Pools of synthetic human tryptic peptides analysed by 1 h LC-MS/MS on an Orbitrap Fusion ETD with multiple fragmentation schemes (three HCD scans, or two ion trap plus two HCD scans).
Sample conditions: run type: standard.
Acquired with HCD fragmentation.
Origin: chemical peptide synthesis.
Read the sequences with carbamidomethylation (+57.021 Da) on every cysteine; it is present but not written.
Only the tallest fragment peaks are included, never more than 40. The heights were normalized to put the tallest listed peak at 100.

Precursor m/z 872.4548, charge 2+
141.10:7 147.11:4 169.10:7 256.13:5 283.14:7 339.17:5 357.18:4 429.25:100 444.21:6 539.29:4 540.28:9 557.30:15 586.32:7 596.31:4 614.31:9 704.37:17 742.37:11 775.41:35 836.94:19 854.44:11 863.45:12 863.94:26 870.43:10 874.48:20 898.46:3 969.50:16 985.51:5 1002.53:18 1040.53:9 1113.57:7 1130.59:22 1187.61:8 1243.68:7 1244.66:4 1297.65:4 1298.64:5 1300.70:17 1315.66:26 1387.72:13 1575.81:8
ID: APSTSGLQQVAFQPGQK
Conf.: 0.99
Calculated monoisotopic mass: 1742.8951 Da
Share of listed intensity explained: 96%
Cleavages seen: 14 of 16
Neutral mass: 1742.895 Da
Order not shown by the fragments: P14-Q16
Assigned peaks:
  141.10 a2
  147.11 y1
  169.10 b2
  256.13 b3
  283.14 QPG internal
  339.17 b4-H2O
  357.18 b4
  429.25 y4
  444.21 b5
  540.28 y5-NH3
  557.30 y5
  586.32 a7
  596.31 b7-H2O
  614.31 b7
  704.37 y6
  742.37 b8
  775.41 y7
  836.94 y16++
  863.45 parent-H2O++
  863.94 parent-NH3++
  870.43 b9
  874.48 y8
  969.50 b10
  985.51 y9-NH3
  1002.53 y9
  1040.53 b11
  1113.57 y10-NH3
  1130.59 y10
  1187.61 b12
  1243.68 y11
  1297.65 b13-H2O
  1298.64 b13-NH3
  1300.70 y12
  1315.66 b13
  1387.72 y13
  1575.81 y15